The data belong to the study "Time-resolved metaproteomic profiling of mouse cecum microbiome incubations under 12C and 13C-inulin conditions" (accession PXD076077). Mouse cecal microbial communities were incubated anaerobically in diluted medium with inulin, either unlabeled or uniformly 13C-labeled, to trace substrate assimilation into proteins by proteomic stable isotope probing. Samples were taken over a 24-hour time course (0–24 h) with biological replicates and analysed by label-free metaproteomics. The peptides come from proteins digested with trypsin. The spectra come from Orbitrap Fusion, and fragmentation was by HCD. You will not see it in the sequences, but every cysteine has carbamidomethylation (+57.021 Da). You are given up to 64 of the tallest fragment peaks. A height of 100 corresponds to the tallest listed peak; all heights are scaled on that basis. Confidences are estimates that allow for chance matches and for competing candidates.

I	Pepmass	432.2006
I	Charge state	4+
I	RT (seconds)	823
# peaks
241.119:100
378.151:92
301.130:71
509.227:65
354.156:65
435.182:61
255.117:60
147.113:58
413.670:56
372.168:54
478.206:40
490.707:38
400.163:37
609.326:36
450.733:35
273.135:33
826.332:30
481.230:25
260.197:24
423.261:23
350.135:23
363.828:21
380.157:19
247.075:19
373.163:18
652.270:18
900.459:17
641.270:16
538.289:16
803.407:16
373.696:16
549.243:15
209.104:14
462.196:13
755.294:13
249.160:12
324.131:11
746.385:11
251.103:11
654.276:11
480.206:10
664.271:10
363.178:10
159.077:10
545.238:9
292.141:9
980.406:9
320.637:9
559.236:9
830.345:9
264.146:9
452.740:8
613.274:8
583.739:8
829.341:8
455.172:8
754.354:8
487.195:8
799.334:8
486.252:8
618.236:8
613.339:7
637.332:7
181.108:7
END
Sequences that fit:
- HYAHMDAPGHADYIK | 99%
Modifications: none
Error: +0.2 ppm
Explained intensity: 77%
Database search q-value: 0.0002
Neutral mass: 1724.773 Da
Peaks accounted for: b6++ = 378.151 | b2 = 301.130 | b4 = 509.227 | b3-H2O = 354.156 | b12+++ = 435.182 | b4++ = 255.117 | y1 = 147.113 | b7++ = 413.670 | b3 = 372.168 | internal PGHAD = 478.206 | b9++ = 490.707 | y5 = 609.326 | y8++ = 450.733 | a2 = 273.135 | b7 = 826.332 | a4 = 481.230 | y2 = 260.197 | y3 = 423.261 | internal ADY = 350.135 | internal MD = 247.075 | b10+++ = 373.163 | b12++ = 652.270 | y8 = 900.459 | internal PGHADY = 641.270 | y4 = 538.289 | y7 = 803.407 | y6++ = 373.696 | internal AH = 209.104 | b8++ = 462.196 | b6 = 755.294 | internal HAD = 324.131 | y6 = 746.385 | internal APGH = 363.178 | internal PGH = 292.141 | b9 = 980.406 | b5++ = 320.637 | b10++ = 559.236 | internal AHMD = 455.172 | internal HADY = 487.195 | y9++ = 486.252 | internal AH-CO = 181.108